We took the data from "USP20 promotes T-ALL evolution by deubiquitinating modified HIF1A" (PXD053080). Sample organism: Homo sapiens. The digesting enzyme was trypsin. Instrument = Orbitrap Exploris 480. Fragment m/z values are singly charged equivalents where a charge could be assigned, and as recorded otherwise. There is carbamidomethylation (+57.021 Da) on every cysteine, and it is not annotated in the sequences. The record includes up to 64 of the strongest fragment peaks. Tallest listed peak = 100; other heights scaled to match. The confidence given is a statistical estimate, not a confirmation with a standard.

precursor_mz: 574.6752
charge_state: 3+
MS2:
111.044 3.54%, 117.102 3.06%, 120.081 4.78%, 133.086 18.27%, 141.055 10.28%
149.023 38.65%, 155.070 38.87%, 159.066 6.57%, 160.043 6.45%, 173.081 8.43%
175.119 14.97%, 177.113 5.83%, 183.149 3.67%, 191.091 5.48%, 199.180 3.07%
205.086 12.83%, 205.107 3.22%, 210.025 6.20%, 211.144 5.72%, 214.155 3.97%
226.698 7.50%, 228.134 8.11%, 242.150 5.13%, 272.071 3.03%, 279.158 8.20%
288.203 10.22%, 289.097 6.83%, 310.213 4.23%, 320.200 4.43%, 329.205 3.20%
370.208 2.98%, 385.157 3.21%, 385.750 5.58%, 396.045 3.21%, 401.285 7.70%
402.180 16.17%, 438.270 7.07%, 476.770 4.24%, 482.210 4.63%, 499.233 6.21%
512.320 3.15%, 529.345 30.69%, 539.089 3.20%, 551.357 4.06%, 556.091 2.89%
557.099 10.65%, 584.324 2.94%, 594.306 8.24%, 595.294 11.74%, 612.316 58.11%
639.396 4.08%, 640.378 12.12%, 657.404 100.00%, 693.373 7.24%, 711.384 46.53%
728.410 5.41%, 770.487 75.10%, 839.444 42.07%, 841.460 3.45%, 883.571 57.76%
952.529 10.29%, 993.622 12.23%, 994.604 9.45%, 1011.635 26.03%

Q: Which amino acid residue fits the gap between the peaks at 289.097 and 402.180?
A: With a residue mass of 113.084, leucine or isoleucine (L/I) matches the gap of 113.083.

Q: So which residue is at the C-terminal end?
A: Arginine, R.

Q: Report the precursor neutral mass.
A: It comes to 1721.004 Da, via (m/z − 1.00728) × 3.

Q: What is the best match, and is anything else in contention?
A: QCLPLVQLIQQLLR
Probability: 99%
Close rivals: none

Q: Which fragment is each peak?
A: y1 at 175.119; int. LP-CO at 183.149; int. LP at 211.144; int. QL-CO at 214.155; int. VQ at 228.134; int. QL at 242.150; b2-NH3 at 272.071; y2 at 288.203; b2 at 289.097; int. PLV at 310.213; y5^2 at 329.205; int. IQQ at 370.208; b3-NH3 at 385.157; y6^2 at 385.750; y3 at 401.285; b3 at 402.180; int. PLVQ at 438.270; b4-NH3 at 482.210; b4 at 499.233; y4-NH3 at 512.320; y4 at 529.345; int. PLVQL at 551.357; a5 at 584.324; b5-H2O at 594.306; b5-NH3 at 595.294; b5 at 612.316; y5-NH3 at 640.378; y5 at 657.404; b6-H2O at 693.373; b6 at 711.384; y6 at 770.487; b7 at 839.444; y7 at 883.571; b8 at 952.529; y8-NH3 at 994.604; y8 at 1011.635

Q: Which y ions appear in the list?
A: y1, y2, y3, y4, y5, y6, y7 and y8.

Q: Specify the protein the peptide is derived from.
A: E3 ubiquitin-protein ligase HERC2 (HERC2, O95714), residues 1004 to 1017.